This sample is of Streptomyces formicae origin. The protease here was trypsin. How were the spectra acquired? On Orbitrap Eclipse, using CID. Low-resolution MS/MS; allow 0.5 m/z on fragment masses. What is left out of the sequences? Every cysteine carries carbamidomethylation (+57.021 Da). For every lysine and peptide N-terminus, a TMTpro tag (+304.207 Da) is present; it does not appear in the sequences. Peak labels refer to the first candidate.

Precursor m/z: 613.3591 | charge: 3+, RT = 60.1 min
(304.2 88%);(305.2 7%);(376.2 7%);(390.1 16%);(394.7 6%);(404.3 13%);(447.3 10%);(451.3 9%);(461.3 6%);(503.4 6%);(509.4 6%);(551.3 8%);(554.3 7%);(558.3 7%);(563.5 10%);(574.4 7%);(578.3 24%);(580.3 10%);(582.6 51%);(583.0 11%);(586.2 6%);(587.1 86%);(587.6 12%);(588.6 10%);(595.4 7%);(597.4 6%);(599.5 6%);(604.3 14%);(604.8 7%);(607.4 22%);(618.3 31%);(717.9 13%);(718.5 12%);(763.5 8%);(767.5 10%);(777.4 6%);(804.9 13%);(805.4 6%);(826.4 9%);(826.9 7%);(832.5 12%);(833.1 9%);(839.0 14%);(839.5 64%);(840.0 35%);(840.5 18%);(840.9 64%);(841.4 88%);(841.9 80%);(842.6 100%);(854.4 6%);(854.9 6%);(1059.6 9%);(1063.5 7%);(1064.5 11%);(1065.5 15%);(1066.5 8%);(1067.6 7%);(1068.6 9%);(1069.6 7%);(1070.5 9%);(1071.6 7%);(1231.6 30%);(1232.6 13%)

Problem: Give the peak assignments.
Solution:
607.4,y2 +KR
304.2,y2++
390.1,y4++ +GD
554.3,y8++
717.9,y11++ +VDL
404.3,b1 +V
503.4,b2 +V
618.3,b3 +D
1059.6,b8
1231.6,b10 +GD
832.5,b11++ +K
376.2,a1
1232.6,b10 isotope

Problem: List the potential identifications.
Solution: VVDLGAAEGDKR (confidence 99%)

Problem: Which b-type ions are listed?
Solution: b1, b2, b3, b8, b10 and b11.

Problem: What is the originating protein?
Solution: TetR/AcrR family transcriptional regulator (J4032_33725, A0ABY3WT36), residues 119 to 130; the same sequence is also encoded elsewhere (other genes: 1).

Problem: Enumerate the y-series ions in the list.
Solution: y2, y4, y8 and y11.

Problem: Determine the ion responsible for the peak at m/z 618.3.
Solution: The peak at m/z 618.3 is the ion b3, which here means the first 3 residues (VVD), charge 1+.